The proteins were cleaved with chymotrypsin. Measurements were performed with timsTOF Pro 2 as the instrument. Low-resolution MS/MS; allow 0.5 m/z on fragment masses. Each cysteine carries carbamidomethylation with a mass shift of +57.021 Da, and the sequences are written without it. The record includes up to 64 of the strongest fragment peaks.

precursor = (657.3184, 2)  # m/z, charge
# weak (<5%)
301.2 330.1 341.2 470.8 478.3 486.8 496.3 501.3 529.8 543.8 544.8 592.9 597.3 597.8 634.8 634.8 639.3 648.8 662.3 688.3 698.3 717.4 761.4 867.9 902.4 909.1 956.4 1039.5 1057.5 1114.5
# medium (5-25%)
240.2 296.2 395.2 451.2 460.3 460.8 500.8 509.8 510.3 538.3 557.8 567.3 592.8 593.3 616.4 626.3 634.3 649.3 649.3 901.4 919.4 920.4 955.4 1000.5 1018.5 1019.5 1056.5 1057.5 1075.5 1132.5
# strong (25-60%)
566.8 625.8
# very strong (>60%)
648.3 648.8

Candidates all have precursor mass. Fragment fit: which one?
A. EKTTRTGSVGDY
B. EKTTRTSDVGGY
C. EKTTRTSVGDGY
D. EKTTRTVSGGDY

(B)
Looking at matched b and y ions, we get 11 for A, 19 for B, 14 for C and 11 for D.

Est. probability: 0.99
Identified fragments: 296.2 [y3], 395.2 [y4], 510.3 [y5], 597.3 [y6], 698.3 [y7], 955.4 [y9], 478.3 [y9^2], 1056.5 [y10], 592.8 [y11^2], 460.3 [b4], 616.4 [b5], 717.4 [b6], 919.4 [b8], 1018.5 [b9], 509.8 [b9^2], 1075.5 [b10], 538.3 [b10^2], 1132.5 [b11], 566.8 [b11^2], 1039.5 [y10-NH3], 240.2 [b2-H2O], 341.2 [b3-H2O], 901.4 [b8-H2O], 1000.5 [b9-H2O], 1114.5 [b11-H2O], 648.3 [p-H2O^2], 920.4 [b8 13C], 1019.5 [b9 13C]